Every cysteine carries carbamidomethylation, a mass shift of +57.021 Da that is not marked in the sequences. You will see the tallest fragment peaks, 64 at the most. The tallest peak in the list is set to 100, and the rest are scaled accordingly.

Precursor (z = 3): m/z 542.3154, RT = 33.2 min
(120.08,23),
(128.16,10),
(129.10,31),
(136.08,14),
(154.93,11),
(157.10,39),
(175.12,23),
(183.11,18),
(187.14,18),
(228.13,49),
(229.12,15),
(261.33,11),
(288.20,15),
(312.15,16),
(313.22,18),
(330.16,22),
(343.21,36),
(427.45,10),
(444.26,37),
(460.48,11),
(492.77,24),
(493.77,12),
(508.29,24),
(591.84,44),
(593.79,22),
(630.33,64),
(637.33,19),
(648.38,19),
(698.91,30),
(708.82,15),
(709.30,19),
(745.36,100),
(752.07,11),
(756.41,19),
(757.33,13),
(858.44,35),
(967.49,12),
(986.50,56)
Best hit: LDTIVVPTNRPMIR (probable)
Mods: none; Calculated monoisotopic mass: 1623.9130 Da; Mass error: +7.0 ppm; Explained intensity: 24%; Backbone bonds with an ion: 7 of 13; Measured neutral mass: 1623.924 Da; Residues the ladder does not order: P7-M12
Assignments: 175.12 y1 | 288.20 y2 | 492.77 y8++ | 591.84 y10++ | 648.38 y11++ | 698.91 y12++ | 756.41 y13++ | 229.12 b2 | 330.16 b3 | 312.15 b3-H2O

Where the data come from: Digestion protease: trypsin. Spectra were recorded on Orbitrap Exploris 480 using HCD fragmentation.